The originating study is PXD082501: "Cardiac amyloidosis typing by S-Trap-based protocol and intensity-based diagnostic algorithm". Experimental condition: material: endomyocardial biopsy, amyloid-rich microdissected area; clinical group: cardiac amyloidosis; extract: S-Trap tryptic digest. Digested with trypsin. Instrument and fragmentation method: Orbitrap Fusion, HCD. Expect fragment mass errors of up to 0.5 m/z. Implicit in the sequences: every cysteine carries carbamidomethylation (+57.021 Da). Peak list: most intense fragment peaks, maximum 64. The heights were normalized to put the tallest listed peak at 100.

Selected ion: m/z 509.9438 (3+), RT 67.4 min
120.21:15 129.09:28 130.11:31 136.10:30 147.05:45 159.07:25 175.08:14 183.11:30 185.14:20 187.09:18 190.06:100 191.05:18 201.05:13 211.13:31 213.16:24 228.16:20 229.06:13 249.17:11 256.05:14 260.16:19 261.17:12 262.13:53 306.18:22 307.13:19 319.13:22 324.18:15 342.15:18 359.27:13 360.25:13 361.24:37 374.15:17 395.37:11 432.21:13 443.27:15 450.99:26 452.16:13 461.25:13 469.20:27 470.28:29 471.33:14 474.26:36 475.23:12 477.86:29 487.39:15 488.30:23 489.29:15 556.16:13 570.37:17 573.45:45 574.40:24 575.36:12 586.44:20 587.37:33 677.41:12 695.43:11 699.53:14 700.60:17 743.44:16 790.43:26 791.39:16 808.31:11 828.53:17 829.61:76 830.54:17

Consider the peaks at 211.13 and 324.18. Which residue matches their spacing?
The interval measures 113.05 and matches leucine or isoleucine (L/I), residue mass 113.08.

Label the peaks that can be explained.
y(1) (147.05); y(2) (262.13); y(3) (361.24); y(4) (474.26); y(5) (573.45); y(8)(2+) (477.86); b(2) (211.13); b(3) (324.18); b(7) (808.31); y(1)-H2O (129.09); y(1)-NH3 (130.11); b(3)-H2O (306.18); a(2) (183.11); b(7)-H2O or y(7)-NH3 (790.43); imm. F (120.21); imm. Y (136.10); y(4) isotope (475.23)

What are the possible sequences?
IPLYSFSM[+15.9949]VLVDK (almost certain, 99%)

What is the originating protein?
Sushi repeat-containing protein SRPX (SRPX, P78539), residues 409 to 421.

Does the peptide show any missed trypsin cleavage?
No.

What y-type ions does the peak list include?
y1, y2, y3, y4, y5 and y8.